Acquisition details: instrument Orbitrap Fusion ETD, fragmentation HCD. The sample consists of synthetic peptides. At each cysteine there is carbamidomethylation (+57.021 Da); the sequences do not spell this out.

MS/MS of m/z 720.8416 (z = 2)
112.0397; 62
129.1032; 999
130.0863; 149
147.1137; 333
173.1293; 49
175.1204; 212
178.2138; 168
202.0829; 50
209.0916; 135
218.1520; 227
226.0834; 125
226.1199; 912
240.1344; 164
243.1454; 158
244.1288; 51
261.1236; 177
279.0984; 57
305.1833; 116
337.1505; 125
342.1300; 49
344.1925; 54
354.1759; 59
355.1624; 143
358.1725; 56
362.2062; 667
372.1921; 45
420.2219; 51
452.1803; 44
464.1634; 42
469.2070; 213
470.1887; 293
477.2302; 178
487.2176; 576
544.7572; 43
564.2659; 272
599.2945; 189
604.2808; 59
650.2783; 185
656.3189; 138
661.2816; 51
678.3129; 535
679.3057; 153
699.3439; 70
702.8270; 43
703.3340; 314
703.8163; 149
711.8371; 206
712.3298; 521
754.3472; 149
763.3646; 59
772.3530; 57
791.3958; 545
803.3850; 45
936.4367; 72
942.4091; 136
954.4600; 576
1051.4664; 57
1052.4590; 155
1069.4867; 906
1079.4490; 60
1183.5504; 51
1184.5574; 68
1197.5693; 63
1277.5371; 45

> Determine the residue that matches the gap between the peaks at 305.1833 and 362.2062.
Gap 57.0229: glycine (G), residue mass 57.0215.

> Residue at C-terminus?
That is lysine (K).

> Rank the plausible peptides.
1. [Acetyl]-SNKDYLNSDGSAK, highly likely, 90%

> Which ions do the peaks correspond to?
y1-H2O 129.10 | y1-NH3 130.09 | y1 147.11 | NS internal 202.08 | y2 218.15 | b2-H2O 226.08 | NK internal 243.15 | KD internal 244.13 | DY internal 279.10 | y3 305.18 | a3 344.19 | b3-H2O 354.18 | b3-NH3 355.16 | NKD internal 358.17 | y4 362.21 | b3 372.19 | b4-H2O 469.21 | b4-NH3 470.19 | y5 477.23 | b4 487.22 | y6 564.27 | y11^2 599.29 | b5 650.28 | y12^2 656.32 | y7-NH3 661.28 | y7 678.31 | y7 13C 679.31 | p-H2O^2 711.84 | p-NH3^2 712.33 | b6 763.36 | y8 791.40 | y9-H2O 936.44 | y9 954.46 | y10-H2O 1051.47 | y10-NH3 1052.46 | y10 1069.49 | y11 1197.57 | b12-NH3 1277.54

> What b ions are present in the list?
b3, b4, b5 and b6.

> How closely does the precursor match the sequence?
theoretical_mz=720.8337; error=+11.0 ppm.